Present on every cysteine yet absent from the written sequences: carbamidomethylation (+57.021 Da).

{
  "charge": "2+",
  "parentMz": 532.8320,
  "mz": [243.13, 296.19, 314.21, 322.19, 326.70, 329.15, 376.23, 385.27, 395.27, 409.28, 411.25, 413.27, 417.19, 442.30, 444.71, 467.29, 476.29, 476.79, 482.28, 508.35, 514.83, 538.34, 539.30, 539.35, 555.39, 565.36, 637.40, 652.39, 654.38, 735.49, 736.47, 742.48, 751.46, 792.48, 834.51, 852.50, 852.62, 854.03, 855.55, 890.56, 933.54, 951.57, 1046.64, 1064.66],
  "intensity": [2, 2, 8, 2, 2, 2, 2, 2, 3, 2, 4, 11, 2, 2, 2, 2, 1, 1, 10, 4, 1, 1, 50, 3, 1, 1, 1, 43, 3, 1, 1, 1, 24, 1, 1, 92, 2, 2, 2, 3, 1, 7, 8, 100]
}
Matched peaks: 411.25 y3 +VHR | 482.28 y4 +A | 539.30 y5 +G | 652.39 y6 +L | 326.70 y6^2+ | 751.46 y7 +V | 376.23 y7^2+ | 852.50 y8 +T | 951.57 y9 +V | 476.29 y9^2+ | 314.21 b3 +IVT | 413.27 b4 +V | 467.29 y9-H2O^2+ | 296.19 b3-H2O | 395.27 b4-H2O | 508.35 b5-H2O | 565.36 b6-H2O | 1064.66 precursor | 476.79 y9^2+ isotope
Top candidate: IVTVLGAVHR
Estimated probability: 99%
Modifications: none; Molecular formula: C48H85N15O12; Calculated monoisotopic mass: 1063.6502 Da; Precursor error: -0.7 ppm; Share of listed intensity explained: 88%; Backbone bonds with an ion: 7 of 9; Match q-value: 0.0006; From protein: Platelet-activating factor acetylhydrolase 2, cytoplasmic (Pafah2, Q8VDG7); Location: 304-313; Organism: Mus musculus; Precursor neutral mass: 1063.649 Da; Stretches of unproven order: V8-R10

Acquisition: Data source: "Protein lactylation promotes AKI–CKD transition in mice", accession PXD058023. Biological source: Mus musculus. Sample details: material: kidney. Digestion was done with trypsin. The peptides were measured on timsTOF Pro. The peak lists were processed by MaxQuant, which moves fragments of known charge to their 1+ m/z.